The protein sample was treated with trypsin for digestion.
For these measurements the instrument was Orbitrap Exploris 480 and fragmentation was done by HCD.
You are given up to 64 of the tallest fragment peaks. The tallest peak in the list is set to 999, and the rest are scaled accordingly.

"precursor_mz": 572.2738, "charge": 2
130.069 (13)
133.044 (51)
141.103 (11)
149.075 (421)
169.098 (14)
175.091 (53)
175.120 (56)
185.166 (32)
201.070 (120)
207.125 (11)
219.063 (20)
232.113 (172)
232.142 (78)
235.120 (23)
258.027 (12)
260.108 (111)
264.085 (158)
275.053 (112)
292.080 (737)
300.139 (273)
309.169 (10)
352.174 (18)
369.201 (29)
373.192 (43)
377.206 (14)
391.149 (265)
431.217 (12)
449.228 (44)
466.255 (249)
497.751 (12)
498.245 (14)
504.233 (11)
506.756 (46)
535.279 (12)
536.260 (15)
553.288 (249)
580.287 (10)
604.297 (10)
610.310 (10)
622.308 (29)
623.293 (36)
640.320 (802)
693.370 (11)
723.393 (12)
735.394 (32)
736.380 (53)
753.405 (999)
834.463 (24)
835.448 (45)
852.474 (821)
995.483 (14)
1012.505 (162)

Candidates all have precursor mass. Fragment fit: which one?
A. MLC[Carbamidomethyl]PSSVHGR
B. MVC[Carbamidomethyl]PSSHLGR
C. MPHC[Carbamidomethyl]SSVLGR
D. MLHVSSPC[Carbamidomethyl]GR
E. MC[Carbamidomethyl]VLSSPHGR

Select E (MC[Carbamidomethyl]VLSSPHGR). Totals of matched b and y ions: 5 for A, 7 for B, 4 for C, 4 for D and 14 for E.

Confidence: high
Peak identities:
133.04,immonium C(cam)
175.12,y1
207.13,PH-CO internal
232.11,C[Carbamidomethyl]V-CO internal
232.14,y2
235.12,PH internal
260.11,C[Carbamidomethyl]V internal
264.09,a2
292.08,b2
352.17,y3-NH3
369.20,y3
373.19,C[Carbamidomethyl]VL internal
377.21,y7++
391.15,b3
449.23,y4-NH3
466.26,y4
497.75,y9-H2O++
498.25,y9-NH3++
504.23,b4
506.76,y9++
535.28,y5-H2O
536.26,y5-NH3
553.29,y5
622.31,y6-H2O
623.29,y6-NH3
640.32,y6
735.39,y7-H2O
736.38,y7-NH3
753.41,y7
834.46,y8-H2O
835.45,y8-NH3
852.47,y8
995.48,y9-NH3
1012.51,y9